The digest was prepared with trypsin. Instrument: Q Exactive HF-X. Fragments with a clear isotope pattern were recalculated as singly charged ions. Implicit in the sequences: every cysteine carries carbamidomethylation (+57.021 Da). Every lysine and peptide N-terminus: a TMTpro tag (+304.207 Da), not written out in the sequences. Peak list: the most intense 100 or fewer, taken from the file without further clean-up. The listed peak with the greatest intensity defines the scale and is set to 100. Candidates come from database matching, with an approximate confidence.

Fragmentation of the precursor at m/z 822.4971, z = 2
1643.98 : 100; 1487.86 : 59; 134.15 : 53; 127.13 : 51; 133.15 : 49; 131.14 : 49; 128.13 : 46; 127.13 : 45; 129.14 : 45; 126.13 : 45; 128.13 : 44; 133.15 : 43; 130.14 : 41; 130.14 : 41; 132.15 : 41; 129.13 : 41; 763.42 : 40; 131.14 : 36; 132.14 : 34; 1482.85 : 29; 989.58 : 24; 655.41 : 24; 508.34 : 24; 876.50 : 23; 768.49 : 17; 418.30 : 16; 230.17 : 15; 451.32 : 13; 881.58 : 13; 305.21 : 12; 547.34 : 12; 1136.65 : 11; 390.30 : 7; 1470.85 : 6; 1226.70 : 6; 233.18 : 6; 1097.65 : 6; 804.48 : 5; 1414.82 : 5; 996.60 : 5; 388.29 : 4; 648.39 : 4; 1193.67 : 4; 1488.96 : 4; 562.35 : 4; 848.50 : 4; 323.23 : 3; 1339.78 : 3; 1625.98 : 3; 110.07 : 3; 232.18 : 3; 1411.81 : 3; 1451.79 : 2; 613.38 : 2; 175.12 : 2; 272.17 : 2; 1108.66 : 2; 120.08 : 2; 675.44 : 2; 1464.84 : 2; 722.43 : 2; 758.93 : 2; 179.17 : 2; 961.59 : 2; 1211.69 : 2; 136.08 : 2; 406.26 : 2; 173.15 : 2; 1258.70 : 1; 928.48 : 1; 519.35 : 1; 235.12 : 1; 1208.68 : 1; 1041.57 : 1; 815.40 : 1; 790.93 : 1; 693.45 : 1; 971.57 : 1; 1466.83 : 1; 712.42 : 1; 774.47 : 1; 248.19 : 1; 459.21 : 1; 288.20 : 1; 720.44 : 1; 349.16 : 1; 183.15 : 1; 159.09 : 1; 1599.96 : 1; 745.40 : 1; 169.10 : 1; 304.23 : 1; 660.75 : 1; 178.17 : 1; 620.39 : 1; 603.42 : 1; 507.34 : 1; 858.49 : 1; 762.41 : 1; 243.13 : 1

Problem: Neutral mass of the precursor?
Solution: 1642.980 Da, from (m/z − 1.00728) × 2.

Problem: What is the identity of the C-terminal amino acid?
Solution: K, that is, lysine.

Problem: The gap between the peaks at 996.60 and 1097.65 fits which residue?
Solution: The residue matching the gap of 101.05 is threonine (T), residue mass 101.05.

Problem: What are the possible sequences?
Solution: LETDILFGK
ID confidence: 0.99
Next best: none

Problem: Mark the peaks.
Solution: y1+ 451.32, y2+ 508.34, y3+ 655.41, y4+ 768.49, y5+ 881.58, y6+ 996.60, y7+ 1097.65, y8+ 1226.70, b1+ 418.30, b2+ 547.34, b3+ 648.39, b4+ 763.42, b5+ 876.50, b6+ 989.58, b7+ 1136.65, b8+ 1193.67, y8-H2O+ 1208.68, b4-H2O+ 745.40, b5-H2O+ 858.49, b6-H2O+ 971.57, a1+ 390.30, a2+ 519.35, a3+ 620.39, a5+ 848.50, a6+ 961.59, a7+ 1108.66, p+ 1643.98, int(ETDI) 459.21, F immonium 120.08, cleaved tag 305.21, reporter ion 126.13, reporter ion 127.13, reporter ion 127.13, reporter ion 128.13, reporter ion 128.13, reporter ion 129.13, reporter ion 129.14, reporter ion 130.14, reporter ion 130.14, reporter ion 131.14, reporter ion 131.14, reporter ion 132.14, reporter ion 132.15, reporter ion 133.15, reporter ion 133.15, reporter ion 134.15

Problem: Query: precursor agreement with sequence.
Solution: Calculated m/z 822.4968 implies an error of +0.3 ppm.

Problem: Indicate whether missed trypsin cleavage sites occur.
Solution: No missed cleavages.